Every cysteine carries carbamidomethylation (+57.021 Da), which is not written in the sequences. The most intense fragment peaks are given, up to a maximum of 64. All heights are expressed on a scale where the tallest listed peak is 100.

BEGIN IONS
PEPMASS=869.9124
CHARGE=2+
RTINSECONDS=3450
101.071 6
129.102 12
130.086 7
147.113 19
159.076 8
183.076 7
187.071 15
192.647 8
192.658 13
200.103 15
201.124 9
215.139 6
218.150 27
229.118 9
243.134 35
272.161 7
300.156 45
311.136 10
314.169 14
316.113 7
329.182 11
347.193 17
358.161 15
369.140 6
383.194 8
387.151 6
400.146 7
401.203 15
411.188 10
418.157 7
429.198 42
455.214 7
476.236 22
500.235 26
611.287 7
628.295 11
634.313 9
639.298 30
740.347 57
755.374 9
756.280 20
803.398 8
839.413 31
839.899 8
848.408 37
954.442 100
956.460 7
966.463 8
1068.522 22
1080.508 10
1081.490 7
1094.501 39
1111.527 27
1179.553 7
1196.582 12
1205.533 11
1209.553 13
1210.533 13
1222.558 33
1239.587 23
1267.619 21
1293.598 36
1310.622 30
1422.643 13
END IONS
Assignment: ADLEAQR[+0.9840]DVTYEEAK
Confidence in the match: 99%
Alternatives: none found
Formula: C73H115N19O30; Mass error: +2.6 ppm; Bond coverage: 13 of 14; Precursor neutral mass: 1737.810 Da; Stretches of unproven order: A1-D2
Ion assignments: {"147.11": "y1", "218.15": "y2", "347.19": "y3", "476.24": "y4", "639.30": "y5", "740.35": "y6", "839.41": "y7", "954.44": "y8", "1111.53": "y9", "1239.59": "y10", "1310.62": "y11", "187.07": "b2", "300.16": "b3", "429.20": "b4", "500.24": "b5", "628.30": "b6", "129.10": "y1-H2O", "130.09": "y1-NH3", "201.12": "y2-NH3", "329.18": "y3-H2O", "1094.50": "y9-NH3", "1222.56": "y10-NH3", "611.29": "y10-H2O++", "1293.60": "y11-NH3", "1422.64": "y12-NH3", "411.19": "b4-H2O", "159.08": "a2", "272.16": "a3", "401.20": "a4", "200.10": "int AQ", "215.14": "int LE-CO", "229.12": "int DL", "243.13": "int LE", "314.17": "int LEA", "358.16": "int DLE", "101.07": "Q immonium"}

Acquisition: The biological material was derived from Homo sapiens. Digestion of the proteins employed trypsin. MS/MS fragmentation: HCD.